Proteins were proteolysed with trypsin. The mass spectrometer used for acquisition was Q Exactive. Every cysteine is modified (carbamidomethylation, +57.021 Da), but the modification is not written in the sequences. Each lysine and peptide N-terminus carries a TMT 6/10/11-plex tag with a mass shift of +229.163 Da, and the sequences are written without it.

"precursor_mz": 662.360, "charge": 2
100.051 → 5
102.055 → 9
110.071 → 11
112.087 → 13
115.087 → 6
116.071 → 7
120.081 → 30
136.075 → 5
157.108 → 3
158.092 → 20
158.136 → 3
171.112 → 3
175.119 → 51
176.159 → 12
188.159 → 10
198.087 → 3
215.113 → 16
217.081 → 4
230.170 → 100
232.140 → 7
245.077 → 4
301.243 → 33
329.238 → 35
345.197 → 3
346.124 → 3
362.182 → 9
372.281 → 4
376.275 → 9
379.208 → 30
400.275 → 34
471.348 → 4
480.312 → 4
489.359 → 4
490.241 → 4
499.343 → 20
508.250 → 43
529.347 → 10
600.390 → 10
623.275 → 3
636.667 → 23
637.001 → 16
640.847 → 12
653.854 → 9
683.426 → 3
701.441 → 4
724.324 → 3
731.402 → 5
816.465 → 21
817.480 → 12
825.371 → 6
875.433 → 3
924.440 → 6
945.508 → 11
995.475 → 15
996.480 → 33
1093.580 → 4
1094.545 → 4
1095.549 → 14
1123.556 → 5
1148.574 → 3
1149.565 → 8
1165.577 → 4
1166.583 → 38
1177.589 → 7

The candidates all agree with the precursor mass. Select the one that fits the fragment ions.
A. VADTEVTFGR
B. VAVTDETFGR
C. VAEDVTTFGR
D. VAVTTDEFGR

Which one? D, VAVTTDEFGR. Matched b and y fragment ions: 8 for A, 12 for B, 8 for C and 16 for D.

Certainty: high
Ions assigned: {"175.12": "y1", "232.14": "y2", "379.21": "y3", "508.25": "y4", "623.28": "y5", "724.32": "y6", "825.37": "y7", "924.44": "y8", "995.48": "y9", "329.24": "b1", "400.28": "b2", "499.34": "b3", "600.39": "b4", "701.44": "b5", "816.47": "b6", "945.51": "b7", "157.11": "y1-H2O", "158.09": "y1-NH3", "215.11": "y2-NH3", "362.18": "y3-NH3", "490.24": "y4-H2O", "683.43": "b5-H2O", "301.24": "a1", "372.28": "a2", "471.35": "a3", "171.11": "AV internal", "217.08": "TD internal", "245.08": "DE internal", "346.12": "TDE internal", "102.06": "imm. E", "112.09": "imm. R-NH3", "120.08": "imm. F", "230.17": "whole tag"}